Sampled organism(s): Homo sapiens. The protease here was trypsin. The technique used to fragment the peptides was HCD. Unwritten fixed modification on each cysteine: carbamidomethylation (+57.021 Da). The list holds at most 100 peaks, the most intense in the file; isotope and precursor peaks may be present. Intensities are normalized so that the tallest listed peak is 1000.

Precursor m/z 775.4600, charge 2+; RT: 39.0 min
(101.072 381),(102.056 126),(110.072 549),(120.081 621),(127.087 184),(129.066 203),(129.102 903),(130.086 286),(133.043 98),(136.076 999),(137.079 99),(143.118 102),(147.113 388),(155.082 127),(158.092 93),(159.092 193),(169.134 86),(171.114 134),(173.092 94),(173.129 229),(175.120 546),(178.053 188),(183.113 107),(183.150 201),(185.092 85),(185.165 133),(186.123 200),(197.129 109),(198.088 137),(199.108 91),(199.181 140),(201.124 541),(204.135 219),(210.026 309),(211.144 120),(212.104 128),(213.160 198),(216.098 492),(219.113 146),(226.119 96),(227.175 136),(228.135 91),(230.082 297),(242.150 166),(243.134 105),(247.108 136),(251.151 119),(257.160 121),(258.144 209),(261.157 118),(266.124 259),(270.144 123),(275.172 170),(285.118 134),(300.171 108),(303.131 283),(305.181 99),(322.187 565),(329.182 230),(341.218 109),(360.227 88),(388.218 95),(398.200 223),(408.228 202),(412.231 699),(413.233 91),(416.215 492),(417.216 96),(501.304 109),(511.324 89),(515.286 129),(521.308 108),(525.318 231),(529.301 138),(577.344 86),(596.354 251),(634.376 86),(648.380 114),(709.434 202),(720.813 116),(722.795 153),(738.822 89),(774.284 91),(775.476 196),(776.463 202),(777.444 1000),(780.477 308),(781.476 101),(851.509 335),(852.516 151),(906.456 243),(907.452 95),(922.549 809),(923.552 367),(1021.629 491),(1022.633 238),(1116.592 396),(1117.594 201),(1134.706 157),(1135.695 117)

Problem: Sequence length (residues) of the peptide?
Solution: 15 residues long.

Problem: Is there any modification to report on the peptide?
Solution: No, nothing to report.

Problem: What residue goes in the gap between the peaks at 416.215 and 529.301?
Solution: The step is 113.086; leucine or isoleucine (L/I) has residue mass 113.084 and matches it.

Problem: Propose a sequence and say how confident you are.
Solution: ISSQLVAAALALHQK, firm

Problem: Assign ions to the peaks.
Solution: imm. Q = 101.072, imm. H = 110.072, y1-H2O+ = 129.102, y1-NH3+ = 130.086, y1+ = 147.113, a2+ = 173.129, b2-H2O+ = 183.113, b2+ = 201.124, int(VAA) = 242.150, y2-H2O+ = 257.160, y2-NH3+ = 258.144, b3-H2O+ = 270.144, y2+ = 275.172, int(SSQ-H2O) = 285.118, int(SSQ) = 303.131, int(ALH) = 322.187, int(SQL) = 329.182, int(QLV) = 341.218, a4+ = 388.218, b4-H2O+ = 398.200, y3+ = 412.231, y3+ isotope = 413.233, b4+ = 416.215, b4+ isotope = 417.216, a5+ = 501.304, y4+ = 525.318, b5+ = 529.301, y5+ = 596.354, y6+ = 709.434, y7+ = 780.477, y7+ isotope = 781.476, y8+ = 851.509, y8+ isotope = 852.516, y9+ = 922.549, y9+ isotope = 923.552, y10+ = 1021.629, y10+ isotope = 1022.633, y11+ = 1134.706

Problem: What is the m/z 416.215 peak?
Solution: The identity of the m/z 416.215 peak is b4+: the first 4 residues (ISSQ), charge 1+.

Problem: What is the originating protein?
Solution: Dynein axonemal heavy chain 17 (DNAH17, Q9UFH2), residues 2624 to 2638.